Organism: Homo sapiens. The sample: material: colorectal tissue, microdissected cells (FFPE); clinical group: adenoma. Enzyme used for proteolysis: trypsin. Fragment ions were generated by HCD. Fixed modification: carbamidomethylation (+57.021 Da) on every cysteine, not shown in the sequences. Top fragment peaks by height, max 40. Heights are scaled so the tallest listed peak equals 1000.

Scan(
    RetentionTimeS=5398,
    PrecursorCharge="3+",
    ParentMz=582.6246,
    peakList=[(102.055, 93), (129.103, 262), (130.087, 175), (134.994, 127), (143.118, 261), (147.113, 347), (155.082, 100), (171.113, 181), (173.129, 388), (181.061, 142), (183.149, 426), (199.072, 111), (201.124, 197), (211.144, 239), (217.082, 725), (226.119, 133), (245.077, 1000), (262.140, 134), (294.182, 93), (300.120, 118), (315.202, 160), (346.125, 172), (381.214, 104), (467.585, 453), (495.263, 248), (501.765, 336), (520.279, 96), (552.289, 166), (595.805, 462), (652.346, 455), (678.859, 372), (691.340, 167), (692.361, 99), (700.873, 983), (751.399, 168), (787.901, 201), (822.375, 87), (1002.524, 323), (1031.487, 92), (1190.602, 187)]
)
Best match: DETPLSTPTARDSLDK (almost certain)
Marked peaks:
mz,ion
147.113,y1
262.140,y2
1002.524,y9
501.765,y9(2+)
552.289,y10(2+)
1190.602,y11
595.805,y11(2+)
652.346,y12(2+)
700.873,y13(2+)
467.585,y13(3+)
751.399,y14(2+)
245.077,b2
346.125,b3
129.103,y1-H2O
130.087,y1-NH3
692.361,y13-NH3(2+)
217.082,a2
173.129,LS-CO internal
183.149,PL-CO internal
201.124,LS internal
211.144,PL internal
102.055,E immonium